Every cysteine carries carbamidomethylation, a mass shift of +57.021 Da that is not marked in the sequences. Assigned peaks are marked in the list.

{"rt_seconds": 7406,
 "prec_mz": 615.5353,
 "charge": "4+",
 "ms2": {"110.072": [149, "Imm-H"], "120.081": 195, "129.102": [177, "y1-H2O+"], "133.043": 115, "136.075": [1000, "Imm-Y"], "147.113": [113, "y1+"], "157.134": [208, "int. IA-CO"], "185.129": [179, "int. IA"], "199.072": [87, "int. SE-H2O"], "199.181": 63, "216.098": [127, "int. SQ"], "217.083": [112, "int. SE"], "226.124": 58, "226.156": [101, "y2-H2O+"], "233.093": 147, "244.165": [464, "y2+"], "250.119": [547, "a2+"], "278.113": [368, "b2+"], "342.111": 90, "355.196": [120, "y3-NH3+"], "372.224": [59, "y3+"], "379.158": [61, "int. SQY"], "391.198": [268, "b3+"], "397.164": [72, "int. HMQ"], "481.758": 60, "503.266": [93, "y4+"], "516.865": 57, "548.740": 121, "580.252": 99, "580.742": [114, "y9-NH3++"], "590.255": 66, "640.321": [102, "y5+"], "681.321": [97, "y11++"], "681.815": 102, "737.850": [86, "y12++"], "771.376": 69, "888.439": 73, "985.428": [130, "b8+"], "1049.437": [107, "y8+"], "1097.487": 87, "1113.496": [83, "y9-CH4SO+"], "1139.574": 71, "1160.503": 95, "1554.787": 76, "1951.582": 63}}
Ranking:
* NYISQYSEIAIQM(+15.99)MMHMQPK: 0.45
* NYISQYSEIAIQMM(+15.99)MHMQPK: 0.40
* NYISQYSEIAIQMMM(+15.99)HMQPK: 0.10
Source protein: Prosaposin (PSAP, P07602); Protein positions: 243-262; Species: Homo sapiens; Measured neutral mass: 2458.112 Da

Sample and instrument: The sample under study is from Homo sapiens. Sample details: material: urine; method: Orbitrap Exploris 480, FAIMS 3 compensation voltages, 180 min gradient. Digestion was done with trypsin. Note that fragmentation was by HCD.